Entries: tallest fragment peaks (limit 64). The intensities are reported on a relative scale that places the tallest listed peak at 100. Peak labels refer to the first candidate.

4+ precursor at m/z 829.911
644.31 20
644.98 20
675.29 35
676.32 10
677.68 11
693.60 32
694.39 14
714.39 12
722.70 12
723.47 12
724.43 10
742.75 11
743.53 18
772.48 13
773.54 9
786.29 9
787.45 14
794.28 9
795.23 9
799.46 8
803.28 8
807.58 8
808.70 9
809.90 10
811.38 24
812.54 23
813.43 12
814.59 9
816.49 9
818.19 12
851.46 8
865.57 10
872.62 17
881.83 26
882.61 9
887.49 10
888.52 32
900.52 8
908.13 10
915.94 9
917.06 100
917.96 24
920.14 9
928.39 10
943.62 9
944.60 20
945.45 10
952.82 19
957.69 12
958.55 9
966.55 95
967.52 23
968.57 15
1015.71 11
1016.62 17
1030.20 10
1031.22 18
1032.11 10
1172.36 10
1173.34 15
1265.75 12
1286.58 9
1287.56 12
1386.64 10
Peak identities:
ion	m/z
y6	675.29
y15^2	888.52
y16^2 +G	917.06
y17^2 +V	966.55
b8	887.49
b12	1286.58
b13^2 +V	693.60
b17^2	872.62
b22^2	1172.36
y6 13C	676.32
Proposed sequence: LLTSPVLYNGDLVVGDSEGYLHWINVDDGR
Confidence in the match: 0.99
PTMs: none
Molecular formula: C149H226N38O48
Precursor neutral mass: 3315.615 Da

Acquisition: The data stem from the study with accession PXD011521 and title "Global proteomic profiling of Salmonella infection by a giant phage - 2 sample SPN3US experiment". The digesting enzyme was trypsin. Instrument: LTQ Orbitrap Velos. Fragment masses are of low resolution, good to about 0.5 m/z.